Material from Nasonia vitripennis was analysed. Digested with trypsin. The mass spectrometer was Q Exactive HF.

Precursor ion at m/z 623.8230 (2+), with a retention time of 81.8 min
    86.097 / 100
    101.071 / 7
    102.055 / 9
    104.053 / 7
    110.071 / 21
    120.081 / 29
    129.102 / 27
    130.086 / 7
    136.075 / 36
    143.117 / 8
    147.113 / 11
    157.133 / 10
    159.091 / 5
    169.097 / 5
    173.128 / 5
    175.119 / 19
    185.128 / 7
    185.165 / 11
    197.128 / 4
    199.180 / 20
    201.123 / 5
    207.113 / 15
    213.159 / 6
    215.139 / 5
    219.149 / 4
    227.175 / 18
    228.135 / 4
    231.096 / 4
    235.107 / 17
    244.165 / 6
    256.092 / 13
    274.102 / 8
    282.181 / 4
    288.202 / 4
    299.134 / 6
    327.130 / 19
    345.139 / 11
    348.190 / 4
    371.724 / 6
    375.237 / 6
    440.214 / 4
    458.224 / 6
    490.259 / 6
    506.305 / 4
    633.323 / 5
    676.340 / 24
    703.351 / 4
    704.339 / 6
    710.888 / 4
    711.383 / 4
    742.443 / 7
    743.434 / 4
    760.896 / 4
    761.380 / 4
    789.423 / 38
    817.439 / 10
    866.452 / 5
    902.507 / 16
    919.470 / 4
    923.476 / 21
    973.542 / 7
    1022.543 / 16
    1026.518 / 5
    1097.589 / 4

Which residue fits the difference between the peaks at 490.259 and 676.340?
The step is 186.081; tryptophan (W) has residue mass 186.079 and matches it.

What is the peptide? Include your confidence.
DGTAIIWDLSR [99%]

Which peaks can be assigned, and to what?
y1 (175.119) | y3 (375.237) | y4 (490.259) | y5 (676.340) | y6 (789.423) | y7 (902.507) | y8 (973.542) | b3 (274.102) | b4 (345.139) | b5 (458.224) | b3-H2O (256.092) | b4-H2O (327.130) | b5-H2O (440.214) | imm. L/I (86.097) | imm. W (159.091)

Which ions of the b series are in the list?
b3, b4 and b5.

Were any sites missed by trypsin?
No site was missed.